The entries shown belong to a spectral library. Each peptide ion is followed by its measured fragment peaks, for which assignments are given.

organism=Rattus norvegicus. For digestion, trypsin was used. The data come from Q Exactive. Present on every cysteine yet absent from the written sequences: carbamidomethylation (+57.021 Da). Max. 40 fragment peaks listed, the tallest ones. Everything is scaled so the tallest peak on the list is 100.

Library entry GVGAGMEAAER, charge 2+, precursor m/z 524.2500
- 120.080 8
- 127.087 8
- 129.065 9 int(GA)
- 129.103 100 a2
- 130.087 11
- 136.075 17
- 147.113 23
- 157.098 23 b2
- 175.119 37 y1
- 183.112 10
- 185.165 17
- 186.087 8 int(GAG)
- 187.143 8
- 201.123 9
- 204.135 10
- 214.119 26 b3
- 215.139 18
- 226.119 12
- 230.113 10
- 243.130 7
- 257.160 8
- 261.158 22
- 368.120 10
- 446.231 22 y4
- 459.758 14
- 460.254 13
- 461.268 9
- 517.307 11
- 575.277 26 y5
- 651.381 15
- 680.369 16
- 682.379 12
- 706.330 12 y6
- 763.346 48 y7
- 805.406 10
- 817.448 11
- 821.462 24
- 822.455 18
- 834.378 10 y8
- 891.399 56 y9
Chance of being right: 90%

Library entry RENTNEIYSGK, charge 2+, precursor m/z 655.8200
- 129.102 53 y1-H2O
- 130.087 20 y1-NH3
- 136.075 61 imm(Y)
- 147.113 42 y1
- 159.076 32
- 173.092 16
- 175.119 32
- 186.123 13 y2-H2O
- 204.133 56 y2
- 230.114 28
- 244.165 13
- 291.165 71 y3
- 313.152 17
- 341.220 28
- 384.185 19
- 438.274 100
- 446.277 14
- 452.266 10
- 453.272 15
- 454.226 33 y4
- 615.290 12 b5
- 631.381 15
- 716.344 17
- 744.322 98 b6
- 821.449 43
- 829.429 17
- 857.412 60 b7
- 908.487 27
- 992.478 30 a8
- 1020.466 25 b8
- 1079.503 12 a9
- 1107.528 12 b9
- 1164.537 11 b10
Chance of being right: 99%